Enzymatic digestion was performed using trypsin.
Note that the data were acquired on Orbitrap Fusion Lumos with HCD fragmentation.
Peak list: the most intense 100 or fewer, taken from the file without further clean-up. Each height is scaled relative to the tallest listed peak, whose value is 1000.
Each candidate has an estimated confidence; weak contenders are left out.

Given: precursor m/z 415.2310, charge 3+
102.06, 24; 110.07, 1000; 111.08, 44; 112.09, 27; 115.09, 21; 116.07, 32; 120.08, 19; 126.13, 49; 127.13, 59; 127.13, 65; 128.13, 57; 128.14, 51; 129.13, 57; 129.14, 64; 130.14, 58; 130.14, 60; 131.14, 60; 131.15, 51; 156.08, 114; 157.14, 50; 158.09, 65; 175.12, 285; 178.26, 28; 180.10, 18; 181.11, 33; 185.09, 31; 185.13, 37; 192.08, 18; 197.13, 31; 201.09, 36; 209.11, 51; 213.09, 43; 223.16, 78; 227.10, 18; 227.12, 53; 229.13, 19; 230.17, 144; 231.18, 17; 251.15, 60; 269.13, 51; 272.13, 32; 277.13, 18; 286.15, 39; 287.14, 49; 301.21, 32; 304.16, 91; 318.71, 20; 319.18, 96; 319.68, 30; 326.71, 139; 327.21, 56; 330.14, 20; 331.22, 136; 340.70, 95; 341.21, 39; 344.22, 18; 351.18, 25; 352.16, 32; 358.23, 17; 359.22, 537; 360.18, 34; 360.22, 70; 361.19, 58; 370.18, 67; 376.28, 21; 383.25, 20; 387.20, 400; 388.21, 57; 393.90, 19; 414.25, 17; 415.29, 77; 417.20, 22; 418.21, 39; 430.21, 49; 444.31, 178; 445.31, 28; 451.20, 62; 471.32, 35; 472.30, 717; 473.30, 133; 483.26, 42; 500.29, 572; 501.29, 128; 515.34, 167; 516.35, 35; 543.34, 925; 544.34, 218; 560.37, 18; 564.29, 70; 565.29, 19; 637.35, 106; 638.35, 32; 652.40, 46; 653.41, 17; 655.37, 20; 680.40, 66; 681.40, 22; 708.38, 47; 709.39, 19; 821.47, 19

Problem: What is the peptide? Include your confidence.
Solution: (tmt)-ELAHLM(ox)ER (confidence 99%)

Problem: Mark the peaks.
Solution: 102.06: imm. E | 110.07: imm. H | 111.08: imm. H M+1 | 112.09: imm. R-NH3 | 126.13: tag reporter | 127.13: tag reporter | 127.13: tag reporter | 128.13: tag reporter | 128.14: tag reporter | 129.13: tag reporter | 129.14: tag reporter | 130.14: tag reporter | 130.14: tag reporter | 131.14: tag reporter | 131.15: tag reporter | 157.14: LA-CO internal | 158.09: y1-NH3 | 175.12: y1 | 181.11: AH-CO internal | 185.13: LA internal | 209.11: AH internal | 223.16: HL-CO internal | 230.17: whole tag | 231.18: whole tag M+1 | 251.15: HL internal | 286.15: y2-H2O | 287.14: y2-NH3 | 304.16: y2 | 319.18: y5-CH4SO++ | 319.68: y5-CH4SO++ M+1 | 331.22: a1 | 340.70: b4++ | 341.21: b4++ M+1 | 351.18: y5++ | 359.22: b1 | 360.22: b1 M+1 | 387.20: y3-CH4SO | 388.21: y3-CH4SO M+1 | 393.90: p-CH4SO+++ | 444.31: a2 | 445.31: a2 M+1 | 451.20: y3 | 472.30: b2 | 473.30: b2 M+1 | 500.29: y4-CH4SO | 501.29: y4-CH4SO M+1 | 515.34: a3 | 516.35: a3 M+1 | 543.34: b3 | 544.34: b3 M+1 | 564.29: y4 | 565.29: y4 M+1 | 637.35: y5-CH4SO | 638.35: y5-CH4SO M+1 | 652.40: a4 | 653.41: a4 M+1 | 680.40: b4 | 681.40: b4 M+1 | 708.38: y6-CH4SO | 709.39: y6-CH4SO M+1 | 821.47: y7-CH4SO